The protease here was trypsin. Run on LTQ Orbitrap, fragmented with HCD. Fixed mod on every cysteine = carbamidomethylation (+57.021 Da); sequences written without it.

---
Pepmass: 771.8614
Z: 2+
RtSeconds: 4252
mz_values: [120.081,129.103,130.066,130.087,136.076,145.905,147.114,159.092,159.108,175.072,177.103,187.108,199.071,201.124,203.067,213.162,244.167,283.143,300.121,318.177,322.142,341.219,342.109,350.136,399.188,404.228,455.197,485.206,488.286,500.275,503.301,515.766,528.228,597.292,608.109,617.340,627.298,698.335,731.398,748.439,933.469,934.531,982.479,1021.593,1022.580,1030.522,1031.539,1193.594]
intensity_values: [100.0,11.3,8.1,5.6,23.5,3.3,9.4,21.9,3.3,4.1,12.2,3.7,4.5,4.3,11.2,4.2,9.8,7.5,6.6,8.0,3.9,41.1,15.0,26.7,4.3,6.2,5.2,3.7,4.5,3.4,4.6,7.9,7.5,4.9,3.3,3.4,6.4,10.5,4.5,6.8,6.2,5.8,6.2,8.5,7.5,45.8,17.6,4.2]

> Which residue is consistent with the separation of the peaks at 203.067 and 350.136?
Taking the difference yields 147.069, in agreement with phenylalanine (F), residue mass 147.068.

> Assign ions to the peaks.
mz,ion
120.081,immonium F
1030.522,y9+
350.136,b3+
136.076,immonium Y
159.092,immonium W
129.103,y1-H2O+
203.067,b2+
147.114,y1+
515.766,y9++
528.228,PSDVE internal
300.121,PSD internal
627.298,PSDVEV internal
404.228,y3+
933.469,y8+
130.087,y1-NH3+
597.292,y10++
503.301,y4+
399.188,PSDV internal
1193.594,y10+
175.072,a2+
322.142,a3+

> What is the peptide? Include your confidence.
* SDFYPSDVEVAWK 99%